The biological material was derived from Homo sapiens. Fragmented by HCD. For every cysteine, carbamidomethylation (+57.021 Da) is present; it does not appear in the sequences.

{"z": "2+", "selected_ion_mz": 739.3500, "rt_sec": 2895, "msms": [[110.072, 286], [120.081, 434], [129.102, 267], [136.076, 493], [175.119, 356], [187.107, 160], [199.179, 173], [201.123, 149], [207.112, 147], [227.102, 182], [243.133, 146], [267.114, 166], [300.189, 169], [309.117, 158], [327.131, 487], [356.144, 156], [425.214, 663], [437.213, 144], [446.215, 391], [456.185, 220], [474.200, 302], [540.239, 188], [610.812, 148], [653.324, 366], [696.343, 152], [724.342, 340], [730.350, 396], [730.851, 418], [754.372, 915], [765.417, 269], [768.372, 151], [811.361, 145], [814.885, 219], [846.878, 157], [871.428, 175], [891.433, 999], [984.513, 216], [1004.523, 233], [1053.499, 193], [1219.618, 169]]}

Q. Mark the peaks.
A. 175.119 y1, 425.214 y3, 540.239 y4, 653.324 y5, 754.372 y6, 891.433 y7, 446.215 y7²⁺, 1004.523 y8, 327.131 b3, 474.200 b4, 724.342 b6, 1053.499 b9, 437.213 y7-H2O²⁺, 610.812 y10-H2O²⁺, 309.117 b3-H2O, 456.185 b4-H2O, 696.343 a6, 730.350 precursor-H2O²⁺, 730.851 precursor-NH3²⁺, 110.072 Imm-H, 120.081 Imm-F, 136.076 Imm-Y

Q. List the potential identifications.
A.
* [-17.0265]-QQSFLHTLDSYR: 90%